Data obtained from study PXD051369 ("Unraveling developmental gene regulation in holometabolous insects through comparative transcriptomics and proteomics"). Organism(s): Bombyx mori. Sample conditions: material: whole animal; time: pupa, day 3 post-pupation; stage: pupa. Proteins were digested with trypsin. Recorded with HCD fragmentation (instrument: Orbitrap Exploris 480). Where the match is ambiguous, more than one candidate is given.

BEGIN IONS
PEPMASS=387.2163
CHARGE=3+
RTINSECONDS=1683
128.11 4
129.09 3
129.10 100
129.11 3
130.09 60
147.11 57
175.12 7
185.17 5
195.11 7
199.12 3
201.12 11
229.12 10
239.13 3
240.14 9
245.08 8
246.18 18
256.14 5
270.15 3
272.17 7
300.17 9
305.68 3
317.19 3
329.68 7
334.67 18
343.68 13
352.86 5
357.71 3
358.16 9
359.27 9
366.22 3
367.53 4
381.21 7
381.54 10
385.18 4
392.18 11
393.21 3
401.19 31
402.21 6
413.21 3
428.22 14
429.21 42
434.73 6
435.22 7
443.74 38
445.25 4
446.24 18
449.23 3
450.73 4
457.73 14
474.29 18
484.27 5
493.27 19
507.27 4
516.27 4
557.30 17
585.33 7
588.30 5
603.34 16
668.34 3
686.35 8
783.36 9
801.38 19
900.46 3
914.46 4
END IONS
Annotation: 129.10: y1-H2O; 129.11: imm(R); 130.09: y1-NH3; 147.11: y1; 199.12: b1; 201.12: int. DL-CO; 229.12: int. DL; 245.08: int. ED; 246.18: y2; 270.15: b4-H2O++; 272.17: a2; 300.17: b2; 334.67: b5-H2O++; 343.68: b5++; 357.71: y6-NH3++; 358.16: int. EDL; 359.27: y3; 366.22: y6++; 381.21: precursor-H2O+++; 381.54: precursor-NH3+++; 392.18: b6-H2O++; 401.19: b6++; 429.21: b3; 449.23: b7-NH3++; 457.73: b7++; 474.29: y4; 507.27: b8++; 557.30: b4; 585.33: y5-H2O; 603.34: y5; 668.34: b5-H2O; 686.35: b5; 783.36: b6-H2O; 801.38: b6; 914.46: b7
Likeliest peptide: [Acetyl]-RTEKEDLVK - high, 90%
Explained intensity: 73%
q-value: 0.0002
Precursor neutral mass: 1158.627 Da
Stretches of unproven order: none